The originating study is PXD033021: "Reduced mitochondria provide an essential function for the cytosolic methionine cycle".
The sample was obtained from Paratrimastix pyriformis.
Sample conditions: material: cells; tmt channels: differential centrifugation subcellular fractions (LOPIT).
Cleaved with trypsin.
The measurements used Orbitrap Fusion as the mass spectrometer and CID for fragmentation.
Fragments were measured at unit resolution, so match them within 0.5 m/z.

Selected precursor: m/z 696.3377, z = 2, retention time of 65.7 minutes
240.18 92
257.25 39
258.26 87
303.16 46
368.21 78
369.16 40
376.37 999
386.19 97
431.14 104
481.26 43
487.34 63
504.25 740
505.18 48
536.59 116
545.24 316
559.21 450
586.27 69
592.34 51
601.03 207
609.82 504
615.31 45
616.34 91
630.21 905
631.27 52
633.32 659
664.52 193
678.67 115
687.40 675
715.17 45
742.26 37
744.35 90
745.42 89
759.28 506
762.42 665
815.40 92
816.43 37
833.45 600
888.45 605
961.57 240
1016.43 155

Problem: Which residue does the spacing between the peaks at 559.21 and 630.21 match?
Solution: Peak-to-peak difference 71.00; matches alanine (A), residue mass 71.04.

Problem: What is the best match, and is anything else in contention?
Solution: (+42.01)-MEQQAEEQK(+229.16) [confident]

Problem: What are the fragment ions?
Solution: [(376.37, "y1"), (630.21, "b5"), (504.25, "y2"), (687.40, "p-H2O^2"), (762.42, "y4"), (633.32, "y3"), (888.45, "b7"), (833.45, "y5"), (759.28, "b6"), (609.82, "y8^2"), (559.21, "b4"), (545.24, "y7^2"), (961.57, "y6"), (601.03, "y8-H2O^2"), (1016.43, "b8"), (431.14, "b3"), (815.40, "y5-H2O"), (616.34, "y3-NH3"), (744.35, "y4-H2O"), (487.34, "y2-NH3"), (631.27, "b5 isotope"), (505.18, "y2 isotope"), (303.16, "b2"), (615.31, "y3-H2O"), (481.26, "y6^2"), (742.26, "b6-NH3")]

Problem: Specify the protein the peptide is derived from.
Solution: Nucleolar protein NOP52/RRP1 (PAPYR_3521, A0ABQ8UQA2), residues 1 to 9.

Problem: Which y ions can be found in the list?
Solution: y1, y2, y3, y4, y5, y6, y7 and y8.

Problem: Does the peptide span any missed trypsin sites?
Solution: Zero missed sites.

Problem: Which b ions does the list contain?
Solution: b2, b3, b4, b5, b6, b7 and b8.